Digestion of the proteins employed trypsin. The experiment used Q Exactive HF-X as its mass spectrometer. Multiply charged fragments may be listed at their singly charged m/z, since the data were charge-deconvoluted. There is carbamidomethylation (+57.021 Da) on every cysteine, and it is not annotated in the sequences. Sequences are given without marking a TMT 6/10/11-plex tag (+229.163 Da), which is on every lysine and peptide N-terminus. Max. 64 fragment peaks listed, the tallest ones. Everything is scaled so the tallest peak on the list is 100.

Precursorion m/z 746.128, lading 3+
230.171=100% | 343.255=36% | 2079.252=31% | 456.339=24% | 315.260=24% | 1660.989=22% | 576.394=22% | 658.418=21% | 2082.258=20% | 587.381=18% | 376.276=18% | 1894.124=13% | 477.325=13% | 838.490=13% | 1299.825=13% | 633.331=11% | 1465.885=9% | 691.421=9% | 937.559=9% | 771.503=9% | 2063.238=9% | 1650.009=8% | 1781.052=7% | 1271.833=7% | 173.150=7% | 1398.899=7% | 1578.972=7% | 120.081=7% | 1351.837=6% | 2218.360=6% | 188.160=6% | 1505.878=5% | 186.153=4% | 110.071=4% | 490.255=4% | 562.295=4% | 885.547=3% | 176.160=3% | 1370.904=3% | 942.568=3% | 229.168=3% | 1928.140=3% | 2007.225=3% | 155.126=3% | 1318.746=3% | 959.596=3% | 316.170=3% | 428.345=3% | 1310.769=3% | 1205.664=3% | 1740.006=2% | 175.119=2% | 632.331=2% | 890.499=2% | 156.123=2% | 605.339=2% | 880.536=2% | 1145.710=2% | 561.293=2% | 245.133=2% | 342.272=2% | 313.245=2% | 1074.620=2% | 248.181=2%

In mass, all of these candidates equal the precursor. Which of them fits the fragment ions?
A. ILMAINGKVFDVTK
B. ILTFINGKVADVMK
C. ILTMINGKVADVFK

Chosen: A (ILMAINGKVFDVTK).

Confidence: near certain
Fragment matches: 376.276: y1, 477.325: y2, 576.394: y3, 691.421: y4, 838.490: y5, 937.559: y6, 1351.837: y8, 1465.885: y9, 1578.972: y10, 1650.009: y11, 1781.052: y12, 1894.124: y13, 343.255: b1, 456.339: b2, 587.381: b3, 658.418: b4, 771.503: b5, 885.547: b6, 942.568: b7, 1299.825: b8, 1398.899: b9, 1660.989: b11, 880.536: b12++, 315.260: a1, 428.345: a2, 1271.833: a8, 1370.904: a9, 245.133: internal LM, 316.170: internal LMA, 120.081: F immonium, 230.171: whole tag